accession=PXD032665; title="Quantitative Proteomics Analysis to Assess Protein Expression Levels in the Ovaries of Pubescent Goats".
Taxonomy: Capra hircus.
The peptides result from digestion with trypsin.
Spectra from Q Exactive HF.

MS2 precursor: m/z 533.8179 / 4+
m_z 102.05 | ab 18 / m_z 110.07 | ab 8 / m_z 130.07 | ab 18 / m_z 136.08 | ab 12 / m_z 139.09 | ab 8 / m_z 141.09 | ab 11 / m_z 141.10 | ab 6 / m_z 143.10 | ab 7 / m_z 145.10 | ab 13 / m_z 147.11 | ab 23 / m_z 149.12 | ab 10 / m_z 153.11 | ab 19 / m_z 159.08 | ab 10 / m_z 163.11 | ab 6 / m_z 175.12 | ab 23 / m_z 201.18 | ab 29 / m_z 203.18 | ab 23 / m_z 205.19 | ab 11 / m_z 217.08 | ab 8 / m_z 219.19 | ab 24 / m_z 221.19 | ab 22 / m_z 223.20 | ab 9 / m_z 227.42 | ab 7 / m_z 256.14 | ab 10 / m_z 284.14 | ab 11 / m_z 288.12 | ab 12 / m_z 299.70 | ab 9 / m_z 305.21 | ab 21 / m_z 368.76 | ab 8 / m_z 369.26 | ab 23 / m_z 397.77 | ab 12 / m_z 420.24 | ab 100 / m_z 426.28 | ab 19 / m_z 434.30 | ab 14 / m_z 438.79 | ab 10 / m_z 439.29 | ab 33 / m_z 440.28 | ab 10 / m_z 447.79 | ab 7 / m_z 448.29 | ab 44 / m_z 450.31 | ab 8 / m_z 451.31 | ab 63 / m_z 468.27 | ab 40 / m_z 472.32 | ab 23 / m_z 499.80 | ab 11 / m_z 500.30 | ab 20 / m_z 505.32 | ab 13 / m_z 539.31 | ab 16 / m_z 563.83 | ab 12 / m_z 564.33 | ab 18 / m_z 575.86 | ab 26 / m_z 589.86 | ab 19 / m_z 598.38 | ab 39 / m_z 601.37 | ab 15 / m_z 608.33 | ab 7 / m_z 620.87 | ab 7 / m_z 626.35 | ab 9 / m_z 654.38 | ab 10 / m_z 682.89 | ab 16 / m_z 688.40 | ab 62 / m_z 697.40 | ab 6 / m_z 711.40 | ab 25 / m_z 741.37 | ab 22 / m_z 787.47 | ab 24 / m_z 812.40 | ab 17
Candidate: (itraq8)-K(itraq8)GTPWEGGLFK(itraq8)
Confidence: 0.99
Mods: an iTRAQ 8-plex tag on the N-terminus, an iTRAQ 8-plex tag on K1 and an iTRAQ 8-plex tag on K11
Mass error: -6.2 ppm
Share of listed intensity explained: 28%
Bonds covered: 9 of 10
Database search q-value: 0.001
Precursor neutral mass: 2131.242 Da
Ions assigned: imm(E) (102.05) | y2^2 (299.70) | tag ion (305.21) | b1^2 (369.26) | b2^2 (397.77) | b3-H2O^2 (439.29) | b3^2 (448.29) | y1 (451.31) | b5^2 (589.86) | y2 (598.38) | b6^2 (654.38) | b7^2 (682.89) | b8^2 (711.40)